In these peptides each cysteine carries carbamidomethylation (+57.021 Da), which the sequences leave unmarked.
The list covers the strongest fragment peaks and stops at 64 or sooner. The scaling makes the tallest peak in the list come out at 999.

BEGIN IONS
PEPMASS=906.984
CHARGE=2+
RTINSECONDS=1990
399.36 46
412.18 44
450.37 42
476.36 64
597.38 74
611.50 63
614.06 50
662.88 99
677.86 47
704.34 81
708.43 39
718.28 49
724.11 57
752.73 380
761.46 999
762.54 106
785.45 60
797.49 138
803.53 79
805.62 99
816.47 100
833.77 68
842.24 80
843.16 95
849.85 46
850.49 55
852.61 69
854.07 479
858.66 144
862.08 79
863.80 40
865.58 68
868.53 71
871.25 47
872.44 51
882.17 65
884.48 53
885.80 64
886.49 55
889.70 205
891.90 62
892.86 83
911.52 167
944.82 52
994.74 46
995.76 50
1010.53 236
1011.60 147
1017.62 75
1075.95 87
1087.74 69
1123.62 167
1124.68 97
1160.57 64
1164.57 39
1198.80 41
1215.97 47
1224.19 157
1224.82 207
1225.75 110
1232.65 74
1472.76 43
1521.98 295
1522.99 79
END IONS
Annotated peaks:
412.18 → y4
597.38 → y6
797.49 → y8
399.36 → y8++
911.52 → y9
1010.53 → y10
1123.62 → y11
1224.82 → y12
1521.98 → y15
761.46 → y15++
803.53 → b7
1087.74 → b10
1472.76 → b14
805.62 → b15++
708.43 → y7-H2O
752.73 → y15-H2O++
785.45 → b7-H2O
884.48 → b8-H2O
1198.80 → b11-H2O
1011.60 → y10 isotope
1124.68 → y11 isotope
1225.75 → y12 isotope
1522.99 → y15 isotope
Candidate sequences:
1. YKPTVTIVNAENAAHGK | 99%
Chemical formula: C80H129N23O25 | Monoisotopic mass: 1811.9530 Da | Share of listed intensity explained: 52% | Backbone bonds with an ion: 11 of 16 | Protein: Uncharacterized protein (NWMN_1197, A0A0H3K7U2) | Protein positions: 29-45 | Measured neutral mass: 1811.953 Da

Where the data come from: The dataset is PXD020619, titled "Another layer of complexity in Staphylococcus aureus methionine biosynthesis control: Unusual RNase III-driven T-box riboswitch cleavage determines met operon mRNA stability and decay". The sample was taken from Staphylococcus aureus subsp. aureus str. Newman. Recorded for this sample: strain: Newman; material: cells; medium: chemically defined medium without methionine; treatment: methionine addition after methionine deprivation; dose: 10 mM methionine; time: 60 min after methionine addition; method: Orbitrap Elite, label-free. Protein cleavage by trypsin. Ions fragmented via CID. Fragments were measured at unit resolution, so match them within 0.5 m/z.